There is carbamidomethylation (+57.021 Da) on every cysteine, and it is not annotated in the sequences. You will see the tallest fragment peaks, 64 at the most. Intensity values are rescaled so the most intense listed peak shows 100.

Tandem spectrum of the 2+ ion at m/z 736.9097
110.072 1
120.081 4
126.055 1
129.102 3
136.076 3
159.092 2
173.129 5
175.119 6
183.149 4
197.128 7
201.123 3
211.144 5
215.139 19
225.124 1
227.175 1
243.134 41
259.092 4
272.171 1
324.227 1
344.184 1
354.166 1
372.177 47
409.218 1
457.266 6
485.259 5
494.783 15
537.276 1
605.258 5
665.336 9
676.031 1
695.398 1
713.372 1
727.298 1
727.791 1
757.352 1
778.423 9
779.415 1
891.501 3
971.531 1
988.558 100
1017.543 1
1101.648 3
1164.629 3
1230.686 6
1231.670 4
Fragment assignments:
  175.12 y1 +R
  409.22 y3 +SF
  537.28 y4 +Q
  665.34 y5 +Q
  778.42 y6 +L
  891.50 y7 +L
  988.56 y8 +P
  494.78 y8²⁺
  1101.65 y9 +I
  1230.69 y10 +E
  243.13 b2 +LE
  372.18 b3 +E
  485.26 b4 +I
  695.40 b6 +PL
  971.53 y8-NH3
  225.12 b2-H2O
  354.17 b3-H2O
  215.14 a2
  344.18 a3
  457.27 a4
  183.15 IP-CO internal
  211.14 IP internal
  227.18 LL internal
  259.09 EE internal
  324.23 IPL internal
  120.08 imm(F)
Proposed peptides:
* LEEIPLLQQSFR (99%)
Modified residues: none | Formula: C67H109N17O20 | Calculated monoisotopic mass: 1471.8035 Da | Error: +0.9 ppm | Explained intensity: 86% | Backbone bonds with an ion: 9 of 11 | Measured neutral mass: 1471.805 Da

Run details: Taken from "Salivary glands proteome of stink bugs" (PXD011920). Experimental condition: material: salivary glands (mature females); extract: soluble protein, trypsin digest. The protease used was trypsin. Instrument of acquisition: Q Exactive Plus.